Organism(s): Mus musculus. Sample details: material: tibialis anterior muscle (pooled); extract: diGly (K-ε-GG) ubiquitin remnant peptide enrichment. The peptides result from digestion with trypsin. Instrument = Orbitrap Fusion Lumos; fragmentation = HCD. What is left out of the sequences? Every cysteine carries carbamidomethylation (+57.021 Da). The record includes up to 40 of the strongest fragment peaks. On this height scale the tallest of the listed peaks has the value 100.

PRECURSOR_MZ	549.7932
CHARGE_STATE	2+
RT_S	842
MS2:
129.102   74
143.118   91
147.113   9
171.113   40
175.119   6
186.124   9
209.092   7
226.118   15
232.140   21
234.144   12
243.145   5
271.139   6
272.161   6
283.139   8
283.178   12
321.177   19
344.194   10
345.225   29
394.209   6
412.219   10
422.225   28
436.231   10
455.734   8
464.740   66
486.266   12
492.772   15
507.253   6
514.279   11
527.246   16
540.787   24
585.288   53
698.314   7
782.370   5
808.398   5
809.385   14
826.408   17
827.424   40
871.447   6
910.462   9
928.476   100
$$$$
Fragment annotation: 147.113 (y1+ +K), 234.144 (y2+ +S), 321.177 (y3+ +S), 422.225 (y4+ +T), 585.288 (y5+ +Y), 827.424 (y6+ +K[GG]), 928.476 (y7+ +T), 464.740 (y7++), 514.279 (y8++ +V), 171.113 (b2+ +AV), 272.161 (b3+ +T), 129.102 (y1-H2O+), 910.462 (y7-H2O+), 455.734 (y7-H2O++), 143.118 (a2+), 540.787 (p-H2O++), 344.194 (internal TK[GG]), 507.253 (internal TK[GG]Y)
Putative peptide: AVTK[GG]YTSSK
ID confidence: 99%
Molecular formula: C47H79N13O17; Mass error: +0.1 ppm; Share of listed intensity explained: 72%; Bond coverage: 8 of 8; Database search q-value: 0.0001; Neutral mass: 1097.572 Da; Residues the ladder does not order: none